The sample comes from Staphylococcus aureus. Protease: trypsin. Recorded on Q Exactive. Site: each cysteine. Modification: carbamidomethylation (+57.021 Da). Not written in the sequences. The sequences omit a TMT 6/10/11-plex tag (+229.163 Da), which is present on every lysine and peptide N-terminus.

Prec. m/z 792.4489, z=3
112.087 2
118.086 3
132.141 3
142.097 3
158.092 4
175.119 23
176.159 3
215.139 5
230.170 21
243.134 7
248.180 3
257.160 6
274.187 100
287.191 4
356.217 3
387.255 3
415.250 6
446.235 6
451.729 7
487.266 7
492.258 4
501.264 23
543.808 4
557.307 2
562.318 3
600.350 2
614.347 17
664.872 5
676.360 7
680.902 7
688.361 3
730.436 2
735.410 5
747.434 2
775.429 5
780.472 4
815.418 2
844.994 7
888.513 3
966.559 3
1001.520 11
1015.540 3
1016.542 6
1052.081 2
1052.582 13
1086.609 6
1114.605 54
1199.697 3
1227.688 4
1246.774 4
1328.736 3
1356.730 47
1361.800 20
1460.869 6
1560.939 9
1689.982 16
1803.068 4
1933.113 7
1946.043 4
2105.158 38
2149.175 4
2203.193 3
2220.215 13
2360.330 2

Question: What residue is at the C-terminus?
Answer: R, that is, arginine.

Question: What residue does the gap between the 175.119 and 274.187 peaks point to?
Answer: Gap 99.068: valine (V), residue mass 99.068.

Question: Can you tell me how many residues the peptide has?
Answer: Number of residues: 17.

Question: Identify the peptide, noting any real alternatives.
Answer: GQFNVIKDVVEIEGDVR
Reliability: 0.99

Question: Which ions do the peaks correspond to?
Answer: y1 (175.119) | y2 (274.187) | y4 (446.235) | y6 (688.361) | y9 (1015.540) | b1 (287.191) | b2 (415.250) | b3 (562.318) | b4 (676.360) | b5 (775.429) | b6 (888.513) | b8^2 (680.902) | b9^2 (730.436) | y1-NH3 (158.092) | y2-NH3 (257.160) | y11-H2O^2 (735.410) | a2 (387.255) | a5 (747.434) | imm R-NH3 (112.087) | whole tag (230.170)

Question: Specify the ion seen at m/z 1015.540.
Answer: The signal at m/z 1015.540 corresponds to y9, namely the last 9 residues (VVEIEGDVR), charge 1+.

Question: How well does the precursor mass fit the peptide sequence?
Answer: Error in ppm: -0.6 (calculated m/z 792.4493).